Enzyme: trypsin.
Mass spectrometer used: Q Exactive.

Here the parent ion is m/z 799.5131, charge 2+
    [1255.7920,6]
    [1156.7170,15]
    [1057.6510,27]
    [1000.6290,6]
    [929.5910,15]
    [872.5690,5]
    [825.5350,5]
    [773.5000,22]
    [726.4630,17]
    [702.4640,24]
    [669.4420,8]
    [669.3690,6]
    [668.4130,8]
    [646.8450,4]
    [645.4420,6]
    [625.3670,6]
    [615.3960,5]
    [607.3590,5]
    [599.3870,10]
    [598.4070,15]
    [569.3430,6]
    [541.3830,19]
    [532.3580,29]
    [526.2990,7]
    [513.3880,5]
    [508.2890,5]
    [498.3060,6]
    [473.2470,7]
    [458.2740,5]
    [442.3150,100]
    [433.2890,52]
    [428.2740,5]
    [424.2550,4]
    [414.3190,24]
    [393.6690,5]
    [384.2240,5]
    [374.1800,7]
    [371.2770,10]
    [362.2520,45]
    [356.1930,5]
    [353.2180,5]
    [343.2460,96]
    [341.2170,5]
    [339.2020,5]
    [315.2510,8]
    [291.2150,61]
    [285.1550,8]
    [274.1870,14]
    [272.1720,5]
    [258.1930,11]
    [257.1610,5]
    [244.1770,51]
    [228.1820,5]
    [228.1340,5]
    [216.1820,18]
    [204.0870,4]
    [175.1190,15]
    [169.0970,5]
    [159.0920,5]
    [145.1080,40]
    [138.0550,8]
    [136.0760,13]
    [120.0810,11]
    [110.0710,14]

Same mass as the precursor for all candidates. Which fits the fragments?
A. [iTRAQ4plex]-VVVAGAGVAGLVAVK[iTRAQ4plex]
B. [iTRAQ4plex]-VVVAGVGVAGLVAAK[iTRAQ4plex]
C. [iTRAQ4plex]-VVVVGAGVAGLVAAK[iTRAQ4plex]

(C)
Matched fragment ions of the b and y series: 6 for A, 17 for B and 21 for C.

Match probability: 99%
Marked peaks: 291.22: y1, 362.25: y2, 433.29: y3, 532.36: y4, 645.44: y5, 702.46: y6, 773.50: y7, 872.57: y8, 929.59: y9, 1000.63: y10, 1057.65: y11, 1156.72: y12, 1255.79: y13, 244.18: b1, 343.25: b2, 442.32: b3, 541.38: b4, 598.41: b5, 669.44: b6, 726.46: b7, 825.54: b8, 274.19: y1-NH3, 428.27: y8-NH3²⁺, 216.18: a1, 315.25: a2, 414.32: a3, 513.39: a4, 228.13: internal VGA, 285.16: internal VGAG, 341.22: internal VAGL, 145.11: cleaved tag